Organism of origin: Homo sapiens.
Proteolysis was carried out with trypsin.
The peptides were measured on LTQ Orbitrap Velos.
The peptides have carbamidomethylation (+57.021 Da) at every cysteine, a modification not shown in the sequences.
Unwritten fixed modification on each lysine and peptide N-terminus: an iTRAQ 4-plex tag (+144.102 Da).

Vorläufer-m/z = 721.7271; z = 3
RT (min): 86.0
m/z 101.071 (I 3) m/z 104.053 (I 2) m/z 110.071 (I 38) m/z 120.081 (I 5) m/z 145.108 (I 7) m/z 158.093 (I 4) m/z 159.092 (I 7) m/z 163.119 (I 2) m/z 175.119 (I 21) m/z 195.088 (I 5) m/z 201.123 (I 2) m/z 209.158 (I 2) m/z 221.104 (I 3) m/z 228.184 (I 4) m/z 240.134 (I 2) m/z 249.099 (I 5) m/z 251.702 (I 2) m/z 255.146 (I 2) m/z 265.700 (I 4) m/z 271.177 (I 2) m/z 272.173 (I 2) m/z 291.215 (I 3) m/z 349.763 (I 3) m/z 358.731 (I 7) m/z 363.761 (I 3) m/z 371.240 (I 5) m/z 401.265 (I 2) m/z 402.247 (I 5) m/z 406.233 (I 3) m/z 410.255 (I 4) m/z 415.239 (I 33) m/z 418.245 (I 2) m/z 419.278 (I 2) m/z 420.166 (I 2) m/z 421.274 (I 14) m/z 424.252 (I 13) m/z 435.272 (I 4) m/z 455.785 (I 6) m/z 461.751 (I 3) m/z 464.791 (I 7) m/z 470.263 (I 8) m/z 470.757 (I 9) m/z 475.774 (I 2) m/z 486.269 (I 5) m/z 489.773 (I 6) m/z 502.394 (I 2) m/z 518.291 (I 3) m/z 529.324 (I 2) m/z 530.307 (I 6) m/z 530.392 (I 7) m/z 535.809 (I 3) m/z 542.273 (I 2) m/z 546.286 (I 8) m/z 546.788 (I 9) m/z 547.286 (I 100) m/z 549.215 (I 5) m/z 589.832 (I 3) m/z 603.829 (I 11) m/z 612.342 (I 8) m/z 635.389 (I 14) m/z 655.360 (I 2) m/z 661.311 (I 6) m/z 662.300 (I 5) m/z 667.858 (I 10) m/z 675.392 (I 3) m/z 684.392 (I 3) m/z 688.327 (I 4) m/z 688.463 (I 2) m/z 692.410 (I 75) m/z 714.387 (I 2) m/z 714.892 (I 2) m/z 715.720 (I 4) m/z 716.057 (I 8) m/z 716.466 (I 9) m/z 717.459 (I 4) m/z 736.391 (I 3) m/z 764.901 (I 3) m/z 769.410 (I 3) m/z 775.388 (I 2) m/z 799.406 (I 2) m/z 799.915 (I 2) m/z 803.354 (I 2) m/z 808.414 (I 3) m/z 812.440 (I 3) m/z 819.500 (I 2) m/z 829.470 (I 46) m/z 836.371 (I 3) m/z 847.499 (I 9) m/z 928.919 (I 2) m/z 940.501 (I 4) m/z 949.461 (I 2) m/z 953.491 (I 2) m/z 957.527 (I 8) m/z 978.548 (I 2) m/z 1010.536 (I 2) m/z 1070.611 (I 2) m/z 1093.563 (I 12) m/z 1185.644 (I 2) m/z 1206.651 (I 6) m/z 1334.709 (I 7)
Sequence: LKGEMMDLQHGSLFLR
Posterior probability: 99%
Modifications: only the fixed ones | Monoisotopic mass: 2162.1584 Da | Mass error: +0.5 ppm | Share of listed intensity explained: 72% | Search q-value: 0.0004 | Protein match: L-lactate dehydrogenase A chain (LDHA, P00338) | Position in protein: 58-73 | Observed mass: 2162.159 Da | Residues the ladder does not order: G3-E4, F14-L15
Assigned peaks:
175.119 y1
435.272 y3
635.389 y5
692.410 y6
829.470 y7
415.239 y7^2
957.527 y8
1070.611 y9
535.809 y9^2
1185.644 y10
953.491 y15^2
530.392 b2
265.700 b2^2
358.731 b4^2
847.499 b5
424.252 b5^2
489.773 b6^2
1093.563 b7
547.286 b7^2
1206.651 b8
603.829 b8^2
1334.709 b9
667.858 b9^2
736.391 b10^2
764.901 b11^2
808.414 b12^2
158.093 y1-17
271.177 y2-17
418.245 y3-17
812.440 y7-17
406.233 y7-18^2
940.501 y8-17
470.263 y8-18^2
470.757 y8-17^2
799.406 b12-18^2
502.394 a2
819.500 a5
715.720 precursor-18^3
716.057 precursor-17^3
195.088 int. HG
201.123 int. SL
101.071 imm. Q
104.053 imm. M
110.071 imm. H
120.081 imm. F
145.108 cleaved tag
799.915 b12-18^2 iso1